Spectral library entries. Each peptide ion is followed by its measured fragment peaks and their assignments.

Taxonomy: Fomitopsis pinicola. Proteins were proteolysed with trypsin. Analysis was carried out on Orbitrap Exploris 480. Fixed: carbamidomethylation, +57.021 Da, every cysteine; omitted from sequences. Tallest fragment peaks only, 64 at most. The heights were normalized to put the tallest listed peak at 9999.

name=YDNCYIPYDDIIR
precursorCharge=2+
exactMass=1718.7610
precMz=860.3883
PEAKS
132.077=332 | 133.043=192 = imm. C(cam) | 136.076=1847 = imm. Y
175.119=773 = y1 | 226.532=635 | 226.564=1080
233.092=187 | 249.160=111 | 251.102=205 = a2
275.080=607 = internal NC | 279.097=535 = b2 | 288.202=127 = y2
296.105=155 = internal CY-28 | 299.096=185 | 324.100=301 = internal CY
347.134=180 | 390.108=373 = internal DNC | 393.140=569 = b3
394.133=105 | 401.287=648 = y3 | 410.167=490
417.139=190 | 437.185=176 = internal CYI | 438.143=396 = internal NCY
444.151=129 | 445.134=370 | 462.162=630
491.178=289 = internal PYDD | 508.155=171 | 511.182=153
516.312=988 = y4 | 525.175=195 = a4 | 536.144=201 = b4-17
553.171=710 = b4 | 562.194=153 | 580.200=380
597.231=184 | 604.258=177 = internal PYDDI | 608.199=204
621.225=102 | 625.225=264 | 631.340=247 = y5
671.212=454 | 688.239=304 = a5 | 693.280=116
699.210=164 = b5-17 | 716.234=214 = b5 | 721.268=117
784.299=118 | 794.400=243 = y6 | 873.441=152 = y7-18
874.426=255 = y7-17 | 891.456=9999 = y7 | 987.530=101
1004.270=120 | 1004.541=2025 = y8 | 1167.607=1393 = y9
1327.632=403 = y10 | 1328.619=195 | 1329.659=114
1441.669=123 = y11 | 1442.687=132 | 1567.654=182
//
Certainty: 0.99

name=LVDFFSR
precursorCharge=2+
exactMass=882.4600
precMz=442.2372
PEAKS
120.081=2571 = imm. F | 149.022=839 | 174.635=945
175.119=2076 = y1 | 185.165=7763 = a2 | 213.160=1112 = b2
226.543=9999 | 226.573=1828 | 305.398=954
410.837=1061 | 473.485=964 | 556.288=3979 = y4
671.314=8070 = y5 | 767.456=999 | 770.382=2234 = y6
//
Certainty: 0.98

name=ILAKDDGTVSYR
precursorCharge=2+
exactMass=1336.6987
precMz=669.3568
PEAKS
129.102=7880 | 158.964=1372 | 174.693=1017
175.117=1118 = y1 | 199.181=6342 = a2 | 200.139=3838 = internal AK
226.532=6352 | 226.565=9154 | 227.175=5732 = b2
315.168=1023 = internal AKD | 341.025=1005 | 351.953=1064
359.030=1522 | 361.027=2401 | 368.202=922
443.874=1028 | 486.743=1117 | 511.748=1099 = y9-18^2+
520.754=6083 = y9^2+ | 531.661=1193 | 556.272=5893 = y10^2+
594.761=1711 | 612.809=1836 = y11^2+ | 682.362=4631 = y6
797.382=4284 = y7 | 912.399=9999 = y8 | 1040.496=3952 = y9
1041.515=1442 | 1111.545=6005 = y10
//
Certainty: 0.99

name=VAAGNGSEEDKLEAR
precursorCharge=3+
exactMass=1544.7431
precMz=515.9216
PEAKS
129.066=814 = internal AG | 129.102=4357 | 130.087=630
136.076=626 | 143.082=1600 = internal AA | 143.118=9999 = a2
143.131=760 | 147.113=1992 | 158.964=812
171.113=7865 = b2 | 172.072=1290 = internal GN | 175.118=3169 = y1
182.129=761 | 200.139=1316 | 213.087=529
218.149=780 | 226.541=9564 | 226.572=2378
228.134=765 | 229.091=532 = internal GNG | 243.107=663 = internal AGN
246.156=5810 = y2 | 300.129=613 = internal AGNG | 370.135=887
375.199=1925 = y3 | 402.913=606 | 422.161=1554
422.874=997 | 467.188=656 | 483.244=623
488.280=2297 = y4 | 493.836=558 | 501.714=1948
506.314=1665 | 506.809=2668 | 507.711=1308
530.255=591 = y9-17^2+ | 538.762=1042 = y9^2+ | 567.273=3708 = y10^2+
615.786=1257 = y11-17^2+ | 616.383=2610 = y5 | 624.297=1849 = y11^2+
635.293=726 | 644.300=1842 = y12-17^2+ | 652.806=5786 = y12^2+
670.811=835 | 679.323=936 = y13-18^2+ | 679.817=1565 = y13-17^2+
688.319=5141 = y13^2+ | 715.330=861 = y14-17^2+ | 723.844=1996 = y14^2+
724.346=2320 = y14^2+ M+1 | 731.399=2639 = y6 | 764.256=545
789.406=582 | 801.498=1710 | 815.365=631 = b9
860.445=3386 = y7 | 902.487=766 | 949.323=633
971.486=613 = y8-18 | 989.491=2903 = y8 | 1076.525=977 = y9
1133.528=2312 = y10
//
Certainty: 0.99